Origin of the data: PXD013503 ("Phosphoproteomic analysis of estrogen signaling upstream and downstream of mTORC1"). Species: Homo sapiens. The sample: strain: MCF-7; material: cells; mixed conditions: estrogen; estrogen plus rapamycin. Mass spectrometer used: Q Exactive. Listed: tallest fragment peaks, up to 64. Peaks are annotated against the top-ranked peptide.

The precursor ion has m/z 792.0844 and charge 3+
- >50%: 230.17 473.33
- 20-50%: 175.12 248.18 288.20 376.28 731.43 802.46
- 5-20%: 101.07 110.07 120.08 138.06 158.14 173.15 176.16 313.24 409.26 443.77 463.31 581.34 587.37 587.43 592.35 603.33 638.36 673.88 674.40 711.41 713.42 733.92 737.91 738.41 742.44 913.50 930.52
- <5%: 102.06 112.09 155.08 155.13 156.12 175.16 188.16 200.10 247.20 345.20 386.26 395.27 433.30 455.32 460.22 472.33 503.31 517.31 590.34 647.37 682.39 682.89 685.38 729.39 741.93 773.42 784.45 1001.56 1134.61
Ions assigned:
m/z 376.28: y1
m/z 473.33: y2
m/z 587.37: y3
m/z 674.40: y4
m/z 731.43: y5
m/z 802.46: y6
m/z 930.52: y7
m/z 1001.56: y8
m/z 587.43: b1
m/z 409.26: b3^2
m/z 455.32: y2-H2O
m/z 713.42: y5-H2O
m/z 784.45: y6-H2O
m/z 913.50: y7-NH3
m/z 443.77: b4-H3PO4^2
m/z 517.31: b5-H3PO4^2
m/z 581.34: b6-H3PO4^2
m/z 638.36: b7-H3PO4^2
m/z 673.88: b8-H3PO4^2
m/z 737.91: b9-H3PO4^2
m/z 773.42: b10-H3PO4^2
m/z 200.10: int AQ
m/z 101.07: Imm-Q
m/z 102.06: Imm-E
m/z 120.08: Imm-F
m/z 230.17: cleaved tag
m/z 738.41: b9-H3PO4^2 13C
ID: (tmt)-K(tmt)TES(ph)FQNAQAGSNPK(tmt)
Estimated probability: 0.98
Could also be: n/a
PTMs: a TMT 6/10/11-plex tag on the N-terminus, a TMT 6/10/11-plex tag on K1, phosphorylation on S4 and a TMT 6/10/11-plex tag on K15 | Formula: C91[13C]12H168N24[15N]3O34P | Monoisotopic mass: 2373.2298 Da | Explained intensity: 63% | Protein match: A-kinase anchor protein 1, mitochondrial (AKAP1, Q92667) | Species: Homo sapiens